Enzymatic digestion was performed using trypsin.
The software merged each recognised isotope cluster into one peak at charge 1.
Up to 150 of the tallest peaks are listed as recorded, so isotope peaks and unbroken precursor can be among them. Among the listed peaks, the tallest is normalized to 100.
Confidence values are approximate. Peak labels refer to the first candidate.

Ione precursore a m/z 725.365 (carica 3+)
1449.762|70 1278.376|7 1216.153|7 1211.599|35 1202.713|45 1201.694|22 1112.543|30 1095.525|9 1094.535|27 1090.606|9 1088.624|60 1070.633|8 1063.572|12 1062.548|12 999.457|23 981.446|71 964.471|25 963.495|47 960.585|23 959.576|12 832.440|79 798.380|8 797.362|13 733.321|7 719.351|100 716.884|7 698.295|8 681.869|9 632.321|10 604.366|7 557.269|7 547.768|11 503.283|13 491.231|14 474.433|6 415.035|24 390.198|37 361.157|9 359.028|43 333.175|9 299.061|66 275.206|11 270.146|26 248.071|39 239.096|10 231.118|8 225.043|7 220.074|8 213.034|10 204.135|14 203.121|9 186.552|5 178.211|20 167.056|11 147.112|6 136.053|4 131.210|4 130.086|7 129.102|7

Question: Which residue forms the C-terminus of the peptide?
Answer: Lysine (K)

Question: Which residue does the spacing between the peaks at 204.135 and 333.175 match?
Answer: The gap amounts to 129.040; the matching residue is glutamate (E) at residue mass 129.043.

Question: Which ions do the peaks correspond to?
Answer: y1-18 at 129.102, y1-17 at 130.086, y1 at 147.112, a2 at 203.121, y2 at 204.135, b2 at 231.118, y3 at 333.175, y4 at 390.198, b9-18^2 at 491.231, y5 at 503.283, b10-18^2 at 547.768, y6 at 632.321, b6 at 698.295, y7 at 719.351, b7 at 797.362, y8 at 832.440, y9 at 963.495, b9-18 at 981.446, b9 at 999.457, y10 at 1062.548, b10-18 at 1094.535, b10 at 1112.543, b11 at 1211.599

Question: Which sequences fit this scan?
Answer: MVSEHNVTTIVMLSELGEGK
Est. probability: 99%
Close rivals: none

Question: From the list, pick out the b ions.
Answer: b2, b6, b7, b9, b10 and b11.

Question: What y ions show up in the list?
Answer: y1, y2, y3, y4, y5, y6, y7, y8, y9 and y10.

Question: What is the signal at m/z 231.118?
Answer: At m/z 231.118: b2, corresponding to the first 2 residues (MV), charge 1+.